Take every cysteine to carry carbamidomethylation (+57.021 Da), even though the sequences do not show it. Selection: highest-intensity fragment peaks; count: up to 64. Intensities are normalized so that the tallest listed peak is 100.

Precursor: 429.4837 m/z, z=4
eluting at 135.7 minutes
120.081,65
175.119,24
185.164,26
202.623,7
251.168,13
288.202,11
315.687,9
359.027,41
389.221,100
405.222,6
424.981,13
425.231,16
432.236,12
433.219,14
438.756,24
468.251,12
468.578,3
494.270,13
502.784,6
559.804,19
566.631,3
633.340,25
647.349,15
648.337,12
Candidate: QALHFNQVFEVARR (0.99)
Modifications: none | Elemental formula: C77H119N25O20 | Monoisotopic mass: 1713.9063 Da | Error: -0.4 ppm | Backbone bonds with an ion: 9 of 13 | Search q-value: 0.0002 | Source protein: Arginine--tRNA ligase (argS, Q88CU1) | Organism: Pseudomonas putida
Marked peaks: y(1) (175.119) | y(4)++ (251.168) | y(5)++ (315.687) | y(6)++ (389.221) | y(7)++ (438.756) | y(8)++ (502.784) | y(9)++ (559.804) | y(10)++ (633.340) | y(11)+++ (468.251) | y(8)-NH3++ (494.270) | b(4)-H2O (432.236) | b(4)-NH3 (433.219) | precursor-H2O++++ (424.981) | precursor-NH3++++ (425.231) | imm. F (120.081)

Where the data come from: Species sampled: Pseudomonas putida KT2440. Recorded for this sample: strain: PaW85 (KT2440 isogenic); material: whole cells; genotype: truA deletion; medium: M9 glucose + casamino acids; time: mid-log phase. Protein digestion was performed with trypsin. Spectra were acquired on LTQ Orbitrap XL.